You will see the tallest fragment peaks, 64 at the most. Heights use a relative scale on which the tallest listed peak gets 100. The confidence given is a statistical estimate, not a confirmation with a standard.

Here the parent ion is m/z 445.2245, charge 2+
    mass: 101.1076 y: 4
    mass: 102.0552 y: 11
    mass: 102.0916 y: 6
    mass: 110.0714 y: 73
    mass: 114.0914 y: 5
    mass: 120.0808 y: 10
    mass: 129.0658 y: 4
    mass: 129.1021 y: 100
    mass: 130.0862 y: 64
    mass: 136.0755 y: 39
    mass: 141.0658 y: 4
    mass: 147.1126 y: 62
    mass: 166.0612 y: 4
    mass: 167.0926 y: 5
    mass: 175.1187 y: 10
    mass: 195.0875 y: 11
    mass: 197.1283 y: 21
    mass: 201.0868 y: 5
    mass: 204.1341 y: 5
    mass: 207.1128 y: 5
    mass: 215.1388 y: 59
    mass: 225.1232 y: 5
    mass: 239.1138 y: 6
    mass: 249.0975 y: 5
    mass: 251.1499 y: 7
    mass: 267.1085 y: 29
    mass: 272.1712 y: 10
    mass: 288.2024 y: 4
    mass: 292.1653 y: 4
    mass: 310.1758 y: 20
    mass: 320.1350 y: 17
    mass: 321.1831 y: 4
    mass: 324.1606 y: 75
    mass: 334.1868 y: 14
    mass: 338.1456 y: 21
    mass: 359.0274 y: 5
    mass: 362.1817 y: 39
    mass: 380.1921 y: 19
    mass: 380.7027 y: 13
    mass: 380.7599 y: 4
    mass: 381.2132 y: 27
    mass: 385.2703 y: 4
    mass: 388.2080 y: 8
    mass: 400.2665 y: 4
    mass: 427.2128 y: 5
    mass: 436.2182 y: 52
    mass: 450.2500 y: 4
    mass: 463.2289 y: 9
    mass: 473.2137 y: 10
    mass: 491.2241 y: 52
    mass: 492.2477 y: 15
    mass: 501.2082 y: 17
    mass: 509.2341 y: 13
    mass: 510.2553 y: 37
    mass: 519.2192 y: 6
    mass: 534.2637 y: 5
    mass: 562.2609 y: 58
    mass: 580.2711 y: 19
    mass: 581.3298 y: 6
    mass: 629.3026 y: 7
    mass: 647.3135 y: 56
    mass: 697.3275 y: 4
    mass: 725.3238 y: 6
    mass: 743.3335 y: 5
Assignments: 129.10 [y1-H2O], 324.16 [y5++], 110.07 [Imm-H], 130.09 [y1-NH3], 147.11 [y1], 215.14 [a2], 562.26 [b5-H2O], 647.31 [y5], 491.22 [b4-H2O], 436.22 [precursor-H2O++], 136.08 [Imm-Y], 362.18 [b3-H2O], 510.26 [y4], 267.11 [HE internal], 381.21 [y3], 338.15 [HEA internal], 310.18 [y2], 580.27 [b5], 380.19 [b3], 501.21 [HEAY internal], 320.14 [HEA-H2O internal], 492.25 [y4-H2O], 380.70 [y6++], 509.23 [b4], 102.06 [a1], 251.15 [LH internal], 629.30 [y5-H2O], 239.11 [HE-CO internal], 725.32 [b6-H2O], 249.10 [HE-H2O internal], 743.33 [b6], 201.09 [EA internal], 225.12 [b2-H2O], 292.17 [y2-H2O], 101.11 [Imm-K]
Best hit: ELHEAYK (99%)
Share of listed intensity explained: 84%
Backbone bonds with an ion: 6 of 6
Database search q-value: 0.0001
Source protein: LIM and calponin homology domains-containing protein 1 (LIMCH1, Q9UPQ0)
Measured neutral mass: 888.434 Da
Residues whose order the peaks leave open: none

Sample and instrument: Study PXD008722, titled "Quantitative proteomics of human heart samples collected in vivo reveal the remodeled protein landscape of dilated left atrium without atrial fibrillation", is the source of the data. This sample is of Homo sapiens origin. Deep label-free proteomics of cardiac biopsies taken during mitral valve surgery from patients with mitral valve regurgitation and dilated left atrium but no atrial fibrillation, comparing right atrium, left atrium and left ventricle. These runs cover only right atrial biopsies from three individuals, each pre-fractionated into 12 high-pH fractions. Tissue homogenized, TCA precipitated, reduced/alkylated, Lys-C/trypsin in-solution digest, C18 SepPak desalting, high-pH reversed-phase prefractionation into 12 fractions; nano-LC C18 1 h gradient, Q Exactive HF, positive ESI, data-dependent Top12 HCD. Peptides were produced with trypsin as the protease. Fragmentation mode: HCD.